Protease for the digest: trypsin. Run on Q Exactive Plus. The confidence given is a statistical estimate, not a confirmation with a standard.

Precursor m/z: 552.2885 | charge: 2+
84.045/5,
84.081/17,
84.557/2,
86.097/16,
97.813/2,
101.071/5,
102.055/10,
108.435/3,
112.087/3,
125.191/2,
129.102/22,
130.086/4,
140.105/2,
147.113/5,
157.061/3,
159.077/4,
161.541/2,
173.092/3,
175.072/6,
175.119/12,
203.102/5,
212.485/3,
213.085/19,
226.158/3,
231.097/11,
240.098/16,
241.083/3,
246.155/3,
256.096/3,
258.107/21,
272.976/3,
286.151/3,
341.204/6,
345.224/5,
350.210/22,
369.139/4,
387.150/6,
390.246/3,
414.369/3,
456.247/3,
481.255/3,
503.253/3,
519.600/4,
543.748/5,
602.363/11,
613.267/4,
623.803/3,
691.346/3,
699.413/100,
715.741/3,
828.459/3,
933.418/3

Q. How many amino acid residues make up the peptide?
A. It contains 11 residues.

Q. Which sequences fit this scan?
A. {"SSTEPGTVVAR": "high"}

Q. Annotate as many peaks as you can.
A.
175.119: y1
246.155: y2
345.224: y3
602.363: y6
699.413: y7
350.210: y7++
828.459: y8
175.072: b2
341.204: y7-H2O++
456.247: y9-H2O++
157.061: b2-H2O
258.107: b3-H2O
387.150: b4-H2O
159.077: internal GT
203.102: internal TE-CO
213.085: internal TE-H2O
231.097: internal TE
84.045: immonium E-H2O
102.055: immonium E
112.087: immonium R-NH3